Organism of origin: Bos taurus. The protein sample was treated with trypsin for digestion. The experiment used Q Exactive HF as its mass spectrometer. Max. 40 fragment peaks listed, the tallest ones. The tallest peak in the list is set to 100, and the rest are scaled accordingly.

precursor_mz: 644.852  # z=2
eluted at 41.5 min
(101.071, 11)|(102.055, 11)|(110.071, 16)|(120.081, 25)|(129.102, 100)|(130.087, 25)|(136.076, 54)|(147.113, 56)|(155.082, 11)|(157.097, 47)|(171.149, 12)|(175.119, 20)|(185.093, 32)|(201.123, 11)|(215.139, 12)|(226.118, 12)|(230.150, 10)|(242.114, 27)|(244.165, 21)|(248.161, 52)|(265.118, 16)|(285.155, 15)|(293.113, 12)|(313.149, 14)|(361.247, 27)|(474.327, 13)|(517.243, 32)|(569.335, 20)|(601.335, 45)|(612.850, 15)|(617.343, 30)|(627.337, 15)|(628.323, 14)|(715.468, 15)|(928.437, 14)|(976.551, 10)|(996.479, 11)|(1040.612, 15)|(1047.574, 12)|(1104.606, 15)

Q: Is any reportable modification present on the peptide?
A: Yes, as follows: oxidation on M6.

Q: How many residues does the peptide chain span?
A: Residue count: 12.

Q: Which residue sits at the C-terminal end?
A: It is lysine (K).

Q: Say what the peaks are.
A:
m/z 147.11: y1
m/z 248.16: y2
m/z 361.25: y3
m/z 474.33: y4
m/z 715.47: y6
m/z 976.55: y8
m/z 1047.57: y9
m/z 1104.61: y10
m/z 601.34: y11(2+)
m/z 185.09: b2
m/z 242.11: b3
m/z 313.15: b4
m/z 129.10: y1-H2O
m/z 130.09: y1-NH3
m/z 230.15: y2-H2O
m/z 1040.61: y10-CH4SO
m/z 569.34: y11-CH4SO(2+)
m/z 157.10: a2
m/z 285.16: a4
m/z 612.85: p-CH4SO(2+)
m/z 155.08: int PG
m/z 215.14: int LT
m/z 226.12: int PGA
m/z 101.07: Imm-Q

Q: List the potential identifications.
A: SPGANM[Oxidation]LQILTK, high, 99%

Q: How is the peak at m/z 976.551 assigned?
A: The ion at m/z 976.551 is y8, corresponding to the last 8 residues (NMLQILTK), charge 1+.

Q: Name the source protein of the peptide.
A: Triokinase/FMN cyclase (TKFC, Q58DK4), residues 511 to 522.

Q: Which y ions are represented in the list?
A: y1, y2, y3, y4, y6, y8, y9, y10 and y11.

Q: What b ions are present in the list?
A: b2, b3 and b4.